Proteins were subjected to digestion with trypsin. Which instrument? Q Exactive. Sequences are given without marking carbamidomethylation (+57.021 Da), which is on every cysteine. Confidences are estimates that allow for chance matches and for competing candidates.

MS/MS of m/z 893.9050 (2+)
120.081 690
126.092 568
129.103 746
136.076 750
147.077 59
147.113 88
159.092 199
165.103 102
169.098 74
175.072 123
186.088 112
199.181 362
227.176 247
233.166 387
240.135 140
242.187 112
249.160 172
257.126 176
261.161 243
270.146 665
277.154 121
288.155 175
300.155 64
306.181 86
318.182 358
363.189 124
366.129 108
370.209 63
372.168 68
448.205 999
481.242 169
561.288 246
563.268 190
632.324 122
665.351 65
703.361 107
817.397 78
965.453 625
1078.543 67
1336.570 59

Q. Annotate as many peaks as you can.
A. 448.205 [y(4)+], 561.288 [y(5)+ +I], 632.324 [y(6)+ +A], 703.361 [y(7)+ +A], 817.397 [y(8)+ +N], 1336.570 [y(12)+], 175.072 [b(2)+ +SS], 288.155 [b(3)+ +L], 270.146 [b(3)-H2O+], 147.077 [a(2)+], 257.126 [int. NAA], 366.129 [int. YSD], 370.209 [int. NAAI], 372.168 [int. WNA], 136.076 [immonium Y], 159.092 [immonium W]

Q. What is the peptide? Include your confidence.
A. SSLYSDMWNAAIKGDE
Conf.: 0.99

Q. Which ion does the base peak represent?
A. The annotation at m/z 448.205 is y(4)+, which stands for the last 4 residues (KGDE), charge 1+.